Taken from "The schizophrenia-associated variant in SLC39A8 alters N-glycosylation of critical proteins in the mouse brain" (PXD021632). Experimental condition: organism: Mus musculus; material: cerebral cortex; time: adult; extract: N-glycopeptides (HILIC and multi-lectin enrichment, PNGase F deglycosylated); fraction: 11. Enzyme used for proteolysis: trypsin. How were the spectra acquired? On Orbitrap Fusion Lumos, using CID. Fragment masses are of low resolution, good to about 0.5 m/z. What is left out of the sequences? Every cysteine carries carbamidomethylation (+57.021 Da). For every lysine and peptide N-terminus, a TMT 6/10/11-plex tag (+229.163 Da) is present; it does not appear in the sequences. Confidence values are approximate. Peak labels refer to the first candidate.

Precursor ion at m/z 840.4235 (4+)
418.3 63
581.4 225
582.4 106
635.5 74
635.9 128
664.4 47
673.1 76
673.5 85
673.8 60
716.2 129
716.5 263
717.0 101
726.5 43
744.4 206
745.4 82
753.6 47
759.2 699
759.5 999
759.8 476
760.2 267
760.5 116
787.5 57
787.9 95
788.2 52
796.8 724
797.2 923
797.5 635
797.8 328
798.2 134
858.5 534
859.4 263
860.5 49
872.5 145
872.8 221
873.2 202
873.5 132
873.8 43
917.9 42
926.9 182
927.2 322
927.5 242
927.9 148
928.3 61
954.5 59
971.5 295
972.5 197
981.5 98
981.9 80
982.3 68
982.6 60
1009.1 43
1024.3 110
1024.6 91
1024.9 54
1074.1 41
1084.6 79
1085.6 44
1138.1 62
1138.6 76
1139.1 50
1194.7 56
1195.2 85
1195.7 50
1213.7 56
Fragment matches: 418.3 -> y3 | 581.4 -> y4 | 744.4 -> y5 | 858.5 -> y6 | 971.5 -> y7 | 1084.6 -> y8 | 1213.7 -> y9 | 673.5 -> b4 | 1009.1 -> b16²⁺ | 1138.1 -> b18²⁺ | 759.5 -> b18³⁺ | 1194.7 -> b19²⁺ | 797.2 -> b19³⁺ | 872.8 -> b21³⁺ | 927.2 -> b22³⁺ | 981.5 -> b23³⁺ | 1024.3 -> b24³⁺ | 582.4 -> y4 isotope | 745.4 -> y5 isotope | 859.4 -> y6 isotope | 972.5 -> y7 isotope | 1085.6 -> y8 isotope
Putative IDs: {"LAQMCGLHIVVHADELEELINYYQDR": 0.99}
Mods: only the fixed ones | Chemical formula: C145[13C]4H233N38[15N]O45S2 | Precursor error: -1.2 ppm | Bond coverage: 10 of 25 | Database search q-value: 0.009 | Observed mass: 3357.665 Da | Residues whose order the peaks leave open: L1-M4, C5-L16, D25-R26